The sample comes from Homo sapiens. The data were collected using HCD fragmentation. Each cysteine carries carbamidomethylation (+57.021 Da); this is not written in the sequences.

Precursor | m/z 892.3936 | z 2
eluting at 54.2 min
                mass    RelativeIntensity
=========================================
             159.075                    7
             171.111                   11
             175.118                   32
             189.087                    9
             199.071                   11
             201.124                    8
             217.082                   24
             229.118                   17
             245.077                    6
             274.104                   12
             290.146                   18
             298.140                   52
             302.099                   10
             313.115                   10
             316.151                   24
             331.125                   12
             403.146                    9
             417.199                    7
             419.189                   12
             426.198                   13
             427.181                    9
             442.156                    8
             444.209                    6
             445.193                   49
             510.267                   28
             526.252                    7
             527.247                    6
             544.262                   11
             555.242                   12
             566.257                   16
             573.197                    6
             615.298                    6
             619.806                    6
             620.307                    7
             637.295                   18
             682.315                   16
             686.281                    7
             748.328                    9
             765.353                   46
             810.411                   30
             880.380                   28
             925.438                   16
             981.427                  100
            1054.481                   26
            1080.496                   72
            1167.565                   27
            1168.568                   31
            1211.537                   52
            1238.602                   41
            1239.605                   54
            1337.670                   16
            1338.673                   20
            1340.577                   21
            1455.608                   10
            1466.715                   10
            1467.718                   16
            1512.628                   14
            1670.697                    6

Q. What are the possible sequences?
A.
  LGTGDEMVTDQAFEDR, 0.99

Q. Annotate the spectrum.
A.
- 159.08: int(GT)
- 171.11: b2
- 175.12: y1
- 189.09: int(TD-CO)
- 199.07: int(TD-H2O)
- 201.12: int(VT)
- 217.08: int(TD)
- 245.08: int(DE)
- 274.10: int(TGD)
- 290.15: y2
- 298.14: int(VTD-H2O)
- 302.10: int(GDE)
- 316.15: int(VTD)
- 331.13: int(GTGD)
- 403.15: int(TGDE)
- 419.19: y3
- 426.20: b5-H2O
- 444.21: b5
- 555.24: b6-H2O
- 566.26: y4
- 637.30: y5
- 686.28: b7-H2O
- 748.33: y6-NH3
- 765.35: y6
- 880.38: y7
- 981.43: y8
- 1080.50: y9
- 1211.54: y10
- 1340.58: y11
- 1455.61: y12
- 1512.63: y13
- 1670.70: y15

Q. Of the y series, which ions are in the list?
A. y1, y2, y3, y4, y5, y6, y7, y8, y9, y10, y11, y12, y13 and y15.

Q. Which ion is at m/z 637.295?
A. m/z 637.295 represents y5, namely the last 5 residues (AFEDR), charge 1+.

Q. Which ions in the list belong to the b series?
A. b2 and b5.

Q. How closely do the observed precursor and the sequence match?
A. Against the calculated m/z of 892.3938, the error is -0.2 ppm.